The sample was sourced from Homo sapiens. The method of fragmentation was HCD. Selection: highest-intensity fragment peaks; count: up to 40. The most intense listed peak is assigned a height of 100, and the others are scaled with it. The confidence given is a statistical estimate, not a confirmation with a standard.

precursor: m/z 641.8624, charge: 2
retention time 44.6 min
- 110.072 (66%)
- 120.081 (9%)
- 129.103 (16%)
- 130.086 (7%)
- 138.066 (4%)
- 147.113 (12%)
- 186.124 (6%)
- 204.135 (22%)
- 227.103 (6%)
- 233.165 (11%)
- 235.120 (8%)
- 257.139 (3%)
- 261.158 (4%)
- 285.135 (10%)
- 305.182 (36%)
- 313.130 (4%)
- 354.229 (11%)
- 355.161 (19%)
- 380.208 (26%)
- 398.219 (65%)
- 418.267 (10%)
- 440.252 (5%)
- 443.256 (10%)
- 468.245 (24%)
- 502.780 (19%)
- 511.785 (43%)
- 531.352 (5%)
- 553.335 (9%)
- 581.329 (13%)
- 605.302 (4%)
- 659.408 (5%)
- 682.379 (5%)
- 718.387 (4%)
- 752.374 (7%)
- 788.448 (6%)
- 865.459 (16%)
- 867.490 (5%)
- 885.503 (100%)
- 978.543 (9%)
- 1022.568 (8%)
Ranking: {"LFHPEQLITGK": "likely, 70%", "IFHPEQLITGK": "long shot, 25%"}
These differ only by I and L, which have the same mass.
Neutral mass: 1281.710 Da
Assigned peaks (top candidate):
110.072  H immonium
120.081  F immonium
129.103  y1-H2O
130.086  y1-NH3
147.113  y1
186.124  y2-H2O
204.135  y2
227.103  internal PE
233.165  a2
235.120  internal HP
257.139  internal FH-CO
261.158  b2
285.135  internal FH
305.182  y3
355.161  internal PEQ
380.208  b3-H2O
398.219  b3
418.267  y4
443.256  y8(2+)
468.245  internal PEQL
502.780  y9-H2O(2+)
511.785  y9(2+)
531.352  y5
581.329  internal PEQLI
659.408  y6
682.379  internal PEQLIT
752.374  b6
788.448  y7
865.459  b7
867.490  y8-H2O
885.503  y8
978.543  b8
1022.568  y9